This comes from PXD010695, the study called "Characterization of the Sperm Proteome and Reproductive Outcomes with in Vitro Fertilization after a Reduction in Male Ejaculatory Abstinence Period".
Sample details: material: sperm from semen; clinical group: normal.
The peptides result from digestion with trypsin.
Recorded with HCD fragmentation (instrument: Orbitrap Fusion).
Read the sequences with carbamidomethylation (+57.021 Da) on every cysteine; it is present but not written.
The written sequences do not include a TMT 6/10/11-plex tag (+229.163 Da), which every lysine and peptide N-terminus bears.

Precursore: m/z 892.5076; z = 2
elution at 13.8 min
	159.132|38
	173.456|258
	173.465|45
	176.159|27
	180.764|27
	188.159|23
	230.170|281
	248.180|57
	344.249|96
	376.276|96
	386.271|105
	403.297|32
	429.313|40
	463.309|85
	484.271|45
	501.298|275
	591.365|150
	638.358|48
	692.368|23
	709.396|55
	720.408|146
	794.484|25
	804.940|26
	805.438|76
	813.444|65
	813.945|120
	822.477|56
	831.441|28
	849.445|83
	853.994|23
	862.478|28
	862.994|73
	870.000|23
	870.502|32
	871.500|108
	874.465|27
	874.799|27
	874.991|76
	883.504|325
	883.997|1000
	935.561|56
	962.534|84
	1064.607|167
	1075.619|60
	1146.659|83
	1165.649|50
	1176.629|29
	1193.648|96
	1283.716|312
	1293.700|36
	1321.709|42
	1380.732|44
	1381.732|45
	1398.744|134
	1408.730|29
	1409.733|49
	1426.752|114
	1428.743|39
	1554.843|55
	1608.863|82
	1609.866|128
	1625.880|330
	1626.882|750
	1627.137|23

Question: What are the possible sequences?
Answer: {"RDHALLEEQSK": "99%"}

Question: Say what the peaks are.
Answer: tag ion = 230.170 | y1 = 376.276 | b1 = 386.271 | y2 = 463.309 | b2-17 = 484.271 | b2 = 501.298 | y3 = 591.365 | b3 = 638.358 | b4-17 = 692.368 | b4 = 709.396 | y4 = 720.408 | a5 = 794.484 | b5 = 822.477 | y5-18 = 831.441 | y5 = 849.445 | p-18(2+) = 883.504 | p-17(2+) = 883.997 | b6 = 935.561 | y6 = 962.534 | b7 = 1064.607 | y7 = 1075.619 | y8 = 1146.659 | a8 = 1165.649 | b8-17 = 1176.629 | b8 = 1193.648 | y9 = 1283.716 | b9 = 1321.709 | y10-18 = 1380.732 | y10-18 13C = 1381.732 | y10 = 1398.744 | b10 = 1408.730

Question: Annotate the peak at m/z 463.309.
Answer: It is y2 at m/z 463.309: the last 2 residues (SK), charge 1+.